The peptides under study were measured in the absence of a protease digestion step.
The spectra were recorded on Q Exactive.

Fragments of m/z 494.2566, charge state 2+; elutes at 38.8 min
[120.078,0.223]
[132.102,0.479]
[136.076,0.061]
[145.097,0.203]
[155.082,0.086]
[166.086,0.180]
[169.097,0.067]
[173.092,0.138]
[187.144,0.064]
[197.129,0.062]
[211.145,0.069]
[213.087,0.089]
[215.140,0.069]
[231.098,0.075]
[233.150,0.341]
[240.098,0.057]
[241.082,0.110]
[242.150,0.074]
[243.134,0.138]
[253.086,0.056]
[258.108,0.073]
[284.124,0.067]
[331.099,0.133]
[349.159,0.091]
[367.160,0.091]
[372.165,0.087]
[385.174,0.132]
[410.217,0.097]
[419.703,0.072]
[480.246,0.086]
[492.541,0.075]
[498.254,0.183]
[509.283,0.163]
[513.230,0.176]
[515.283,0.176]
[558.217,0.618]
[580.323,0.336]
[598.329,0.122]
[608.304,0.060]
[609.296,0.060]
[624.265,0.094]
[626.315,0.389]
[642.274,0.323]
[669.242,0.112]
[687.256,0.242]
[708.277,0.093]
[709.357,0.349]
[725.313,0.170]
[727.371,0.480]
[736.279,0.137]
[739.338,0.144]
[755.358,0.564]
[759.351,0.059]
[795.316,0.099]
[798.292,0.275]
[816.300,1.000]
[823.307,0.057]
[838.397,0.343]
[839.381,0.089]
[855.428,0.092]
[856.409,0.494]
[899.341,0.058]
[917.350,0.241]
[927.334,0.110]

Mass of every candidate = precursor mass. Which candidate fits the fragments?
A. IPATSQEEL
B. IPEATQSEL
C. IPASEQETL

C, sequence IPASEQETL.

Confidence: 98%
Peak identities:
b7: 755.358
b8: 856.409
y1: 132.102
b6: 626.315
b8-H2O: 838.397
y2: 233.150
PASEQE internal: 642.274
b5: 498.254
PASEQ internal: 513.230
PASE internal: 385.174
b8-NH3: 839.381
b5-H2O: 480.246
y2-H2O: 215.140
b2: 211.145
b6-H2O: 608.304
y7-H2O: 759.351